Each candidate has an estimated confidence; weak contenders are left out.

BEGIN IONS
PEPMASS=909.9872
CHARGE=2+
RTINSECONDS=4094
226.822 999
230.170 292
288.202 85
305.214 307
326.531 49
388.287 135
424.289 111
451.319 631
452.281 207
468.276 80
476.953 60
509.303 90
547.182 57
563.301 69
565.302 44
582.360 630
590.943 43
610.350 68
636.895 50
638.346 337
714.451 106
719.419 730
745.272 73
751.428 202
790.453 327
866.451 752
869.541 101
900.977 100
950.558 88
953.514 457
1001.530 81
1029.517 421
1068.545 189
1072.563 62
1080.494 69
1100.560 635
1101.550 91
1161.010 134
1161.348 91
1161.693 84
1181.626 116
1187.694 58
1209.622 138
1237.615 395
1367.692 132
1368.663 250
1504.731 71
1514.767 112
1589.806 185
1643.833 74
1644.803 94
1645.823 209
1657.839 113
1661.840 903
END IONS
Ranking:
- (tmtpro)-FGELDYAHMK(tmtpro)	0.99
Elemental formula: C71[13C]14H129N15[15N]4O22S
Calculated monoisotopic mass: 1817.9631 Da
Precursor mass error: -1.8 ppm
Neutral mass: 1817.960 Da
Residues the ladder does not order: none
Assigned peaks: {"305.21": "tag ion", "424.29": "a1", "451.32": "y1", "452.28": "b1", "509.30": "b2", "582.36": "y2", "610.35": "a3", "638.35": "b3", "719.42": "y3", "751.43": "b4", "790.45": "y4", "866.45": "b5", "900.98": "precursor-H2O(2+)", "953.51": "y5", "1001.53": "a6", "1029.52": "b6", "1068.55": "y6", "1072.56": "a7", "1100.56": "b7", "1181.63": "y7", "1209.62": "a8", "1237.62": "b8", "1367.69": "y9", "1368.66": "b9"}

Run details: Proteins were proteolysed with trypsin. Measured on Orbitrap Fusion Lumos.